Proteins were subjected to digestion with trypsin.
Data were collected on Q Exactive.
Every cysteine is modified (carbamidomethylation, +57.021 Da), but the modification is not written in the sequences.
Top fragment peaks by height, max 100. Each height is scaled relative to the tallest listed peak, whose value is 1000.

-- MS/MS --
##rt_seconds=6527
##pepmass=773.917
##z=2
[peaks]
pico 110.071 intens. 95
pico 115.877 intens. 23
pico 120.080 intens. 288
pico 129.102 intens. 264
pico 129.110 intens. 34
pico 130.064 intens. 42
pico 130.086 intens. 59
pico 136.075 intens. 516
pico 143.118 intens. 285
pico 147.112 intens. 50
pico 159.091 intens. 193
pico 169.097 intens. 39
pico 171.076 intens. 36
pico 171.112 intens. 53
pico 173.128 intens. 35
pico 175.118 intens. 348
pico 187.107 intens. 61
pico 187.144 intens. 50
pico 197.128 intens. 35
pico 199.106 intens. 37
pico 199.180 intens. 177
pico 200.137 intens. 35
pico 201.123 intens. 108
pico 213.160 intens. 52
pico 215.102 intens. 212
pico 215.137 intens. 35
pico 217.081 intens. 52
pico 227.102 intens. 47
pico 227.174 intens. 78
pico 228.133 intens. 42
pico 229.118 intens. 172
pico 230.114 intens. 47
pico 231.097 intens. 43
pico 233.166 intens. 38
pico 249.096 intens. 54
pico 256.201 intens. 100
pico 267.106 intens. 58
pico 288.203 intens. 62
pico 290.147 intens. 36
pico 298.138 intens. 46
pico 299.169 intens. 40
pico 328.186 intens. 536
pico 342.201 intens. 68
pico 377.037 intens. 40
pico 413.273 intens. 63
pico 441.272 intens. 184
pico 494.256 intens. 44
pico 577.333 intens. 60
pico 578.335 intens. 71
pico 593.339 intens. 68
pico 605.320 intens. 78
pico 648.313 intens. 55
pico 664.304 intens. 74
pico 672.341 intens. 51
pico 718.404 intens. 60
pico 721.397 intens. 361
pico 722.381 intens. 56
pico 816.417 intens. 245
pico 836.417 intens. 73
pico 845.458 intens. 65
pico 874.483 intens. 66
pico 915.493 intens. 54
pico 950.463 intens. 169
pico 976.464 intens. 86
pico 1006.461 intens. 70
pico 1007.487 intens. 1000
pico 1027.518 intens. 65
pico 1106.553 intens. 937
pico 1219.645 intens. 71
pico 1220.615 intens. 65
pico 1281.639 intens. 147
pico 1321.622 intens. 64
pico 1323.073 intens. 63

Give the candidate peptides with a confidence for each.
VDLIVGNDGAFSAIR
Probability correct: 0.99

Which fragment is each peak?
120.080 is imm. F, 175.118 is y1, 187.107 is a2, 199.180 is int(LI-CO), 201.123 is int(DL-CO), 213.160 is int(IV), 215.102 is b2, 227.174 is int(LI), 229.118 is int(DL), 288.203 is y2, 328.186 is b3, 342.201 is int(DLI), 413.273 is a4, 441.272 is b4, 593.339 is y5, 721.397 is y7, 836.417 is y8, 950.463 is y9, 1007.487 is y10, 1106.553 is y11, 1219.645 is y12

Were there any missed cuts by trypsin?
None were missed.

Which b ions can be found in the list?
b2, b3 and b4.